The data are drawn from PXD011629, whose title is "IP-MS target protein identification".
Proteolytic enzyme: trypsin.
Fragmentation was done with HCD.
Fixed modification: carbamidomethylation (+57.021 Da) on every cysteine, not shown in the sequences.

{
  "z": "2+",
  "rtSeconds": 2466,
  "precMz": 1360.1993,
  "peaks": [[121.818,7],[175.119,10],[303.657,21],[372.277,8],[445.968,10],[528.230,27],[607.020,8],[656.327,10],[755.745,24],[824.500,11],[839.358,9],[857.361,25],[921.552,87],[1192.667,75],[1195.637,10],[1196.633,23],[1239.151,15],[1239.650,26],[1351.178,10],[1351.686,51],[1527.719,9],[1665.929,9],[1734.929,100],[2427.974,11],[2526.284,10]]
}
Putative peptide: NQSPTEAEKPASSSLPSSPPPQLLTR
Confidence: 90%
Formula: C116H191N33O42; Monoisotopic mass: 2718.3824 Da; Precursor mass error: +0.6 ppm; Share of listed intensity explained: 79%; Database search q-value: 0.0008; From protein: Nuclear pore complex protein Nup88 (NUP88, Q99567)
Ions assigned: 175.119 = y_1, 528.230 = internal PTEAE, 656.327 = internal PTEAEK, 824.500 = y_7, 839.358 = b_8-H2O, 857.361 = b_8, 921.552 = y_8, 1192.667 = y_11, 1195.637 = y_23++, 1239.151 = y_24++, 1239.650 = y_24++ isotope, 1351.178 = precursor-H2O++, 1351.686 = precursor-NH3++, 1527.719 = b_15, 1734.929 = y_17